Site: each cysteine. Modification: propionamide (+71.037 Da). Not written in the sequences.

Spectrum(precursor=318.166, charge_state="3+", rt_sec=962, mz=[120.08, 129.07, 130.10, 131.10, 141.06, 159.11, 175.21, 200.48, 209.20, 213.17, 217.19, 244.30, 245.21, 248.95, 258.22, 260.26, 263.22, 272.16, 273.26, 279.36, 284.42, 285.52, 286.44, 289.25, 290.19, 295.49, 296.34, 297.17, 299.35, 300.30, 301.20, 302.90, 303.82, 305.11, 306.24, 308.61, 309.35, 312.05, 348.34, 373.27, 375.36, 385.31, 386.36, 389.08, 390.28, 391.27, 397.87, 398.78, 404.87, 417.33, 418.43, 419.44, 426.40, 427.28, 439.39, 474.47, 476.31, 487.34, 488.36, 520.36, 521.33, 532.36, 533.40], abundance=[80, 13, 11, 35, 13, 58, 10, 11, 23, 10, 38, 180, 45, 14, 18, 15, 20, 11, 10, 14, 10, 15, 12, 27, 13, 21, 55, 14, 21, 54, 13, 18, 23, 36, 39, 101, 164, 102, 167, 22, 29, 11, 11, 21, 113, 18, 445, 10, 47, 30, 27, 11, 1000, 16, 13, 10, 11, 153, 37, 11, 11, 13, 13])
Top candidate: TGVYDKNR
How sure: almost certain, 99%
Formula: C40H65N13O14 | Calculated mass: 951.4774 Da | Intensity explained: 49% | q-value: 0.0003 | Taxon: Clostridioides difficile | Measured neutral mass: 951.476 Da
Identified fragments: 289.25: y2, 417.33: y3, 348.34: y5++, 397.87: y6++, 426.40: y7++, 159.11: b2, 131.10: a2

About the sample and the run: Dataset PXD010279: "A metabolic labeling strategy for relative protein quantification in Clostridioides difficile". The sample was obtained from Clostridioides difficile 630. Conditions of this sample: strain: 630Δerm; material: cells; extract: cytosolic protein fraction; medium: brain heart infusion (BHI) complex medium; time: late exponential phase; internal standard: 15N-labelled cells grown on 15N-CDCM. Proteolysis: trypsin. Instrument: LTQ Orbitrap Velos (fragmentation by CID). The fragment scans are low resolution (about ±0.5 m/z).